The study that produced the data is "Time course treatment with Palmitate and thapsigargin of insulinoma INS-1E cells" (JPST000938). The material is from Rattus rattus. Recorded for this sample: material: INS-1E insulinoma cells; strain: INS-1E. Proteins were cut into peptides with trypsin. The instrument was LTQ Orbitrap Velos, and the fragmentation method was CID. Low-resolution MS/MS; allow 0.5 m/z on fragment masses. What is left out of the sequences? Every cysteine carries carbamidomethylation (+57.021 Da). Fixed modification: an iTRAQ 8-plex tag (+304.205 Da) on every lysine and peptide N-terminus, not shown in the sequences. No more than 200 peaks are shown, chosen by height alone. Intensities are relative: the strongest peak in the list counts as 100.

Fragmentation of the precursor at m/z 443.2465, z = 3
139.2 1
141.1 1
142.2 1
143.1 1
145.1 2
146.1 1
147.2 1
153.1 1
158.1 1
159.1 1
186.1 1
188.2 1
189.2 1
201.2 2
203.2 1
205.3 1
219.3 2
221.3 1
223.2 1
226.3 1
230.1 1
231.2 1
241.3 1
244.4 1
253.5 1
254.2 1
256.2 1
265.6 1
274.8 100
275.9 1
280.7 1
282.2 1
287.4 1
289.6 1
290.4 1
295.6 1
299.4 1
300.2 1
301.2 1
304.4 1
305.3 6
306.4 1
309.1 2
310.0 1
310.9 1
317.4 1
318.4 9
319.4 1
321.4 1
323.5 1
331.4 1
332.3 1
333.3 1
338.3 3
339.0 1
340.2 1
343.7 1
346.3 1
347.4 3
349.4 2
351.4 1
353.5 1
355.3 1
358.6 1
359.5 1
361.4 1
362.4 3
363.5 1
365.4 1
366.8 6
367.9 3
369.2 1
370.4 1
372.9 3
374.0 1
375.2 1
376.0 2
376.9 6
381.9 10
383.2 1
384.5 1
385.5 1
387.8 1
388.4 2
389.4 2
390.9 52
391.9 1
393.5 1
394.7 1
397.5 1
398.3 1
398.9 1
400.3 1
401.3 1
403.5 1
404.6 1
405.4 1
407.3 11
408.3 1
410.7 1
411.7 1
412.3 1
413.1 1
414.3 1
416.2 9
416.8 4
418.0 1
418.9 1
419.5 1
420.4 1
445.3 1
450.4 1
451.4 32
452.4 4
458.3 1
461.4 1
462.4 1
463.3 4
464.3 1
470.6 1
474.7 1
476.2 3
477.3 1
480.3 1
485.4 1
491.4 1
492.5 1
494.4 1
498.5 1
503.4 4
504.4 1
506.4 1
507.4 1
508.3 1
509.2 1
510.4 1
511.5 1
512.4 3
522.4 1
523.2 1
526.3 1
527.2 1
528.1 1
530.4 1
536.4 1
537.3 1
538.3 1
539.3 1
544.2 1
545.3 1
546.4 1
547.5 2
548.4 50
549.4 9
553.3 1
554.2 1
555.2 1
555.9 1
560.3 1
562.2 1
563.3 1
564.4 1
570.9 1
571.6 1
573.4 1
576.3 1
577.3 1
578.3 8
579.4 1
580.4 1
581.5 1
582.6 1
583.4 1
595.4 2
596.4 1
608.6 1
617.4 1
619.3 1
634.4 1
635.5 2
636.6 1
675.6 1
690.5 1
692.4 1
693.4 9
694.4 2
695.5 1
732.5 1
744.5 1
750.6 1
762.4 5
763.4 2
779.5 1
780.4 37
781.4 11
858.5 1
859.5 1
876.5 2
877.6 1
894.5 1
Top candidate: GTDDSPK, 99%
Modifications: only the fixed ones; Chemical formula: C42[13C]14H94N14[15N]2O20; Precursor mass error: -4.8 ppm; Share of listed intensity explained: 68%; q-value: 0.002; Precursor neutral mass: 1326.718 Da
Fragment annotation:
| m/z | ion |
|---|---|
| 274.8 | y2++ |
| 318.4 | y3++ |
| 338.3 | b4-H2O++ |
| 347.4 | b4++ |
| 362.4 | b1 |
| 363.5 | b1 iso1 |
| 366.8 | y4-H2O++ |
| 381.9 | b5-H2O++ |
| 390.9 | b5++ |
| 451.4 | y1 |
| 452.4 | y1 iso1 |
| 463.3 | b2 |
| 464.3 | b2 iso1 |
| 548.4 | y2 |
| 549.4 | y2 iso1 |
| 578.3 | b3 |
| 579.4 | b3 iso1 |
| 693.4 | b4 |
| 694.4 | b4 iso1 |
| 762.4 | b5-H2O |
| 763.4 | b5-H2O iso1 |
| 780.4 | b5 |
| 781.4 | b5 iso1 |